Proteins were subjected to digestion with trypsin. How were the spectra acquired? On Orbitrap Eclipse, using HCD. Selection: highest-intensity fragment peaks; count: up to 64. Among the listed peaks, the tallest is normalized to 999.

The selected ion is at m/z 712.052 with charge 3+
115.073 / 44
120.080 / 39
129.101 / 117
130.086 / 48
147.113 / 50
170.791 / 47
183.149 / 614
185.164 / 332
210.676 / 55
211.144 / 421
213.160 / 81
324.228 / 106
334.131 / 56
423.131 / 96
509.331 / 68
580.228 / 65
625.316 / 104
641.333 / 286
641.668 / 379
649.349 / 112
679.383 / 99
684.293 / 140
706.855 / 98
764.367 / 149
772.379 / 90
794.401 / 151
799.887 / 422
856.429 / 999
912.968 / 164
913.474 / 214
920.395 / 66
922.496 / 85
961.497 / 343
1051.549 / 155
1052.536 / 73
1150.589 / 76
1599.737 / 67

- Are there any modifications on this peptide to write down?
  Nope.

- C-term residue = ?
  K, lysine.

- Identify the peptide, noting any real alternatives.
  * LVPIIADDFVEKDFGTGAVK [confident]

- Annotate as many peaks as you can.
  147.113 is y1 +K; 679.383 is y7; 794.401 is y8 +D; 922.496 is y9 +K; 1051.549 is y10 +E; 649.349 is y12^2 +FV; 706.855 is y13^2 +D; 764.367 is y14^2 +D; 799.887 is y15^2 +A; 856.429 is y16^2 +I; 912.968 is y17^2 +I; 961.497 is y18^2 +P; 641.333 is y18^3; 213.160 is b2 +LV; 129.101 is y1-H2O; 130.086 is y1-NH3; 185.164 is a2; 183.149 is PI-CO internal; 211.144 is PI internal; 324.228 is PII internal; 625.316 is PIIADD internal; 120.080 is imm F; 641.668 is y18^3 M+1; 913.474 is y17^2 M+1